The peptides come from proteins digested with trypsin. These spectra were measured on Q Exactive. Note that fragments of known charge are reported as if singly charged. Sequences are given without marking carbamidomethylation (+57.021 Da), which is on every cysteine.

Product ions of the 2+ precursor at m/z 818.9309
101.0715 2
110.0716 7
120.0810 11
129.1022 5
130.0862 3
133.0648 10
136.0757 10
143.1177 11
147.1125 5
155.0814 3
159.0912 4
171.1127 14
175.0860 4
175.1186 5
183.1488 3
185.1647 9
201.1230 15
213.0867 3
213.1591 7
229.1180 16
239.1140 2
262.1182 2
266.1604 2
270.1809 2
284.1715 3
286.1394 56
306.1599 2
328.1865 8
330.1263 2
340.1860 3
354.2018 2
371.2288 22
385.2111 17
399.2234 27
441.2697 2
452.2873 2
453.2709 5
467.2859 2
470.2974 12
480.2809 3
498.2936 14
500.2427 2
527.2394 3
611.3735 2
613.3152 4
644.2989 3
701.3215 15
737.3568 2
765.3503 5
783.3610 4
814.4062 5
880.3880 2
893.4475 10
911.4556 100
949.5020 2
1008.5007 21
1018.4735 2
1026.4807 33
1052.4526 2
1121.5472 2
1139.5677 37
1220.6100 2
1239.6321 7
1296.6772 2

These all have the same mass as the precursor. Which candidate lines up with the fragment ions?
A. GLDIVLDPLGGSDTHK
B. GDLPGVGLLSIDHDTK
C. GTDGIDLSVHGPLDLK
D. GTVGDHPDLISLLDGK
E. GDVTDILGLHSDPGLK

A fits best.

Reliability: 99%
Peak labels: 147.1125 is y1 | 284.1715 is y2 | 500.2427 is y4 | 644.2989 is y6 | 701.3215 is y7 | 814.4062 is y8 | 911.4556 is y9 | 1026.4807 is y10 | 1139.5677 is y11 | 171.1127 is b2 | 286.1394 is b3 | 399.2234 is b4 | 498.2936 is b5 | 611.3735 is b6 | 129.1022 is y1-H2O | 130.0862 is y1-NH3 | 266.1604 is y2-H2O | 893.4475 is y9-H2O | 1121.5472 is y11-H2O | 480.2809 is b5-H2O | 143.1177 is a2 | 371.2288 is a4 | 470.2974 is a5 | 185.1647 is int(IV-CO) | 201.1230 is int(LD-CO) | 213.0867 is int(DP) | 213.1591 is int(IV) | 229.1180 is int(LD) | 239.1140 is int(TH) | 328.1865 is int(DIV) | 441.2697 is int(LDIV) | 110.0716 is Imm-H